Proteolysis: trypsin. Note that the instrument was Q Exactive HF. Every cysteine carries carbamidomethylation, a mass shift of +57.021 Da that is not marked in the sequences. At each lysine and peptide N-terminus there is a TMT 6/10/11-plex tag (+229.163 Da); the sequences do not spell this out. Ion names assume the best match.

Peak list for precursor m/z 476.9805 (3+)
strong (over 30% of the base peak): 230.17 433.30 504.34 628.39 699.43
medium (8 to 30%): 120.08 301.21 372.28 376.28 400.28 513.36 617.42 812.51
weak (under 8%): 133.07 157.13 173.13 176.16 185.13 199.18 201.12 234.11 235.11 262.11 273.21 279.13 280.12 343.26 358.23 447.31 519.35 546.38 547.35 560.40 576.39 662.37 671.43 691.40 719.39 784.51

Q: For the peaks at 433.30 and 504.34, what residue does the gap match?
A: The residue matching the gap of 71.04 is alanine (A), residue mass 71.04.

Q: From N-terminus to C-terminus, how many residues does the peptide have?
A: Length: 10 residues.

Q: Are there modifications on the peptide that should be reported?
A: No reportable modification.

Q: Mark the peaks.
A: [(628.39, "b4"), (699.43, "b5"), (433.30, "y2"), (504.34, "y3"), (230.17, "cleaved tag"), (400.28, "b2"), (376.28, "y1"), (301.21, "b1"), (812.51, "b6"), (617.42, "y4"), (513.36, "b3"), (372.28, "a2"), (784.51, "y6-NH3"), (671.43, "a5"), (273.21, "a1"), (157.13, "internal AL-CO"), (185.13, "internal AL")]

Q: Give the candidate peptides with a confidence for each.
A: AVLDALLAGK
Est. probability: 99%

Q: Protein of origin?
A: Microtubule-associated protein 1S (Map1s, Q8C052), residues 905 to 914.